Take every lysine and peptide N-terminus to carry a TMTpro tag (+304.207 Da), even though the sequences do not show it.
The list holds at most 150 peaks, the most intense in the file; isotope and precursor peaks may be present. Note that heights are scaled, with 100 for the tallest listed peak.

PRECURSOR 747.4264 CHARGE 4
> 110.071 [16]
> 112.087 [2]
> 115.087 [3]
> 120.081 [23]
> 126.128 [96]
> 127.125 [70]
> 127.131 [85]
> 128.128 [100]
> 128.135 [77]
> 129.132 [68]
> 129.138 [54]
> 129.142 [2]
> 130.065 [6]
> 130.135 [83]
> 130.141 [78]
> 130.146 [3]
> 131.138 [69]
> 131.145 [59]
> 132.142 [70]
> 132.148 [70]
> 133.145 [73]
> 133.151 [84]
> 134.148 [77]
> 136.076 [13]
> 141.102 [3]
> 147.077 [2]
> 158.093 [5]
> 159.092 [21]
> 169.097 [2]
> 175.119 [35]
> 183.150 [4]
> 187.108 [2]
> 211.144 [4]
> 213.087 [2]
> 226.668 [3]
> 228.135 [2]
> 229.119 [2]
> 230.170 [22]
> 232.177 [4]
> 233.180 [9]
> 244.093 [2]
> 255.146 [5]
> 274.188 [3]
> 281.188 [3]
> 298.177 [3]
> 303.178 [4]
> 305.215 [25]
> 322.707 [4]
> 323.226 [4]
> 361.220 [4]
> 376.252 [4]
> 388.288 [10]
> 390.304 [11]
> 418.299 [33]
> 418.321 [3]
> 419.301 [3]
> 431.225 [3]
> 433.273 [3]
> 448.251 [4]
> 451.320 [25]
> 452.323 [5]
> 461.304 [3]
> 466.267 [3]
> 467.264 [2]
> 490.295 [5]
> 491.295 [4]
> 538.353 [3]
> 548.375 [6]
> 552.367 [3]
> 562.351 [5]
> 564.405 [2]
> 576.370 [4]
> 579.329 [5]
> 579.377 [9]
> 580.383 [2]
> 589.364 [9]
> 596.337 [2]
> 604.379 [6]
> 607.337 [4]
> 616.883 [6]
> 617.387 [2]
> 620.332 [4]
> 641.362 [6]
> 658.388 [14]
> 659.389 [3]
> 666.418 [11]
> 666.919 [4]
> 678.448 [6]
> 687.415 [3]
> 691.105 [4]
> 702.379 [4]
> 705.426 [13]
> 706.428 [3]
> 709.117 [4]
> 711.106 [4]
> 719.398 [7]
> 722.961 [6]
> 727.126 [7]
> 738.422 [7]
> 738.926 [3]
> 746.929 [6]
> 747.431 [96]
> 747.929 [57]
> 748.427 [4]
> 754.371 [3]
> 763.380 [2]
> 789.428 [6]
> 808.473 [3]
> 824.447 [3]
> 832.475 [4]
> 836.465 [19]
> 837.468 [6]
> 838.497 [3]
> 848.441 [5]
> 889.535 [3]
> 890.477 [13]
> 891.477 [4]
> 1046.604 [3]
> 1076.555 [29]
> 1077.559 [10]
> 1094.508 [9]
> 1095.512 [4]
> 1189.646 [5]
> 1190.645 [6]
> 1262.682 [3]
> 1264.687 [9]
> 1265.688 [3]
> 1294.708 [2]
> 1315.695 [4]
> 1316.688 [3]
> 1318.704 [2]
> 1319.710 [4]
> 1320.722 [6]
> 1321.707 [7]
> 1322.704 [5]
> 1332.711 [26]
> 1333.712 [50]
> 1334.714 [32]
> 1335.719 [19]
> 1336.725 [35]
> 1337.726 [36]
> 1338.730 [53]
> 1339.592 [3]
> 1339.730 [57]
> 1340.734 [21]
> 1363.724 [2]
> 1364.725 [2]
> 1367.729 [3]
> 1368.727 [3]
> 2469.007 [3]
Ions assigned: 120.081 (Imm-F), 126.128 (reporter), 127.125 (reporter), 127.131 (reporter), 128.128 (reporter), 128.135 (reporter), 129.132 (reporter), 129.138 (reporter), 129.142 (reporter), 130.135 (reporter), 130.141 (reporter), 130.146 (reporter), 131.138 (reporter), 131.145 (reporter), 132.142 (reporter), 132.148 (reporter), 133.145 (reporter), 133.151 (reporter), 134.148 (reporter), 305.215 (cleaved tag), 376.252 (b1), 451.320 (y1), 452.323 (y1 iso1), 490.295 (b2), 562.351 (y2-17), 579.377 (y2), 580.383 (y2 iso1), 589.364 (b3), 616.883 (b6^2), 617.387 (b6^2 iso1), 666.418 (b7^2), 666.919 (b7^2 iso1), 678.448 (y3), 722.961 (b8^2), 747.431 (precursor^4), 763.380 (y11-17^2), 838.497 (b10^2), 1294.708 (y9-17)
Plausible peptides: {"ANVPNKVIQCFAETGQVQK": "fairly high, 90%"}
Modified residues: only the fixed ones
Chemical formula: C114[13C]21H223N29[15N]6O37S
Error: -4.2 ppm
Explained intensity: 60%

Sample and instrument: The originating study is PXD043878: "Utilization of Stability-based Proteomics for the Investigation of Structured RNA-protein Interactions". Sample organism: Homo sapiens. Conditions of this sample: strain: LNCaP; material: nuclear lysate. Protein cleavage by trypsin. The instrument in this experiment was Orbitrap Exploris 480; ions were fragmented by HCD.